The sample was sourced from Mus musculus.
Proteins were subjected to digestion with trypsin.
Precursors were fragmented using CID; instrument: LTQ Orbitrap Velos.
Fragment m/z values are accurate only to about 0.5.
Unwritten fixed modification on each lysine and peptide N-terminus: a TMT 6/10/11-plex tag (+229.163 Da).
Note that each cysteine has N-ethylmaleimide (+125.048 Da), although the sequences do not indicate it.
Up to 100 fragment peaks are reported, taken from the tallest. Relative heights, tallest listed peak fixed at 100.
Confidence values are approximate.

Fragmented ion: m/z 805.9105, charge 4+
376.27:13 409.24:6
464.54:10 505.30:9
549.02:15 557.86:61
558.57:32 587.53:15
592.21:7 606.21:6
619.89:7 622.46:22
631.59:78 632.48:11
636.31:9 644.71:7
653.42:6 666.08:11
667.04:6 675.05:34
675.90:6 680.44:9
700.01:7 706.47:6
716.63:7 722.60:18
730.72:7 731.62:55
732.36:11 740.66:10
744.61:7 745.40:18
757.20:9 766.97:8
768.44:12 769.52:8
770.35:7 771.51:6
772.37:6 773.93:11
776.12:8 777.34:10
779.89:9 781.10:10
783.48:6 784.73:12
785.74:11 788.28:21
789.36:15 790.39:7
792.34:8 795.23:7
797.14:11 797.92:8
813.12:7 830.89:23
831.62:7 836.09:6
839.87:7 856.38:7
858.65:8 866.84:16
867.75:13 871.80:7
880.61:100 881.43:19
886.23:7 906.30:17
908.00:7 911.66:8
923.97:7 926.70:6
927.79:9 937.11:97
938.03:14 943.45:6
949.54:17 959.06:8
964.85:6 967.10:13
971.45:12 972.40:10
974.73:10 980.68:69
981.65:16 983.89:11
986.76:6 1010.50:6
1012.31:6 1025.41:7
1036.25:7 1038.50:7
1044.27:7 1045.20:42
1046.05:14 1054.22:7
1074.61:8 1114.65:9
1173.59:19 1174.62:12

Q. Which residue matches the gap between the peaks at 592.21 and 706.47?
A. The two peaks differ by 114.26; this matches asparagine (N), residue mass 114.04.

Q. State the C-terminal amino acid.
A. That is lysine (K).

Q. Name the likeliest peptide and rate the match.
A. ENYPCLVDAEGDVISFPPITNSEK
Confidence: confident, 99%
Other possibilities: none

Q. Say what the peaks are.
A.
m/z 376.27: y1
m/z 505.30: y2
m/z 557.86: y8++
m/z 592.21: y3
m/z 631.59: y9++
m/z 636.31: b3
m/z 675.05: y10++
m/z 706.47: y4
m/z 731.62: y11++
m/z 781.10: y12++
m/z 830.89: b12++
m/z 866.84: y14++
m/z 880.61: b13++
m/z 937.11: b14++
m/z 943.45: b5-H2O
m/z 967.10: y16++
m/z 980.68: b15++
m/z 1045.20: b16-H2O++
m/z 1074.61: b6
m/z 1114.65: y8
m/z 1173.59: b7
m/z 1174.62: b7 M+1

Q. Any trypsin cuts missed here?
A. No site was missed.

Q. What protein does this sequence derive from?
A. Leucine-rich repeat-containing protein 47 (Lrrc47, Q505F5), residues 445 to 468.

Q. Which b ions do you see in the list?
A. b3, b6, b7, b12, b13, b14 and b15.